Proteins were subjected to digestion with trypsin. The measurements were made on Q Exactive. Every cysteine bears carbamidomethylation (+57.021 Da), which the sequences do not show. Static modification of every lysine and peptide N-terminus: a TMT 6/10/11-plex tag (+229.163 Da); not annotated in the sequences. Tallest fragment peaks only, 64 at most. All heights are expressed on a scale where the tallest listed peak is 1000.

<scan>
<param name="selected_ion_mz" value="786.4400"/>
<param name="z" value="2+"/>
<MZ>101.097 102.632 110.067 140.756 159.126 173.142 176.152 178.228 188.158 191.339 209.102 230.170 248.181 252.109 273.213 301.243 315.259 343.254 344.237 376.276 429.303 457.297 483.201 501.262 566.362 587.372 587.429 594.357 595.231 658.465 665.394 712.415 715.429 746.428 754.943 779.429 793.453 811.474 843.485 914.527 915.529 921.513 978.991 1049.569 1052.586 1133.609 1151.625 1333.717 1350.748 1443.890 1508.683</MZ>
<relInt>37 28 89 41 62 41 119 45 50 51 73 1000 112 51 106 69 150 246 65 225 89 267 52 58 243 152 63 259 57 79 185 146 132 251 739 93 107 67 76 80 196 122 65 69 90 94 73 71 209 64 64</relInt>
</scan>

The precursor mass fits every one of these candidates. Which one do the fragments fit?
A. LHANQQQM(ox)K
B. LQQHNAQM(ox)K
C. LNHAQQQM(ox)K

Answer: C, LNHAQQQM(ox)K.

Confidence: high
Identified fragments: y1 +K = 376.276; y4 +QQM(ox) = 779.429; b1 +L = 343.254; b2 +N = 457.297; b3 +H = 594.357; b4 +A = 665.394; b5 +Q = 793.453; b6 +Q = 921.513; b7 +Q = 1049.569; y3-CH4SO = 587.372; y4-CH4SO = 715.429; y5-CH4SO = 843.485; y6-CH4SO = 914.527; a1 = 315.259; a2 = 429.303; a3 = 566.362; cleaved tag = 230.170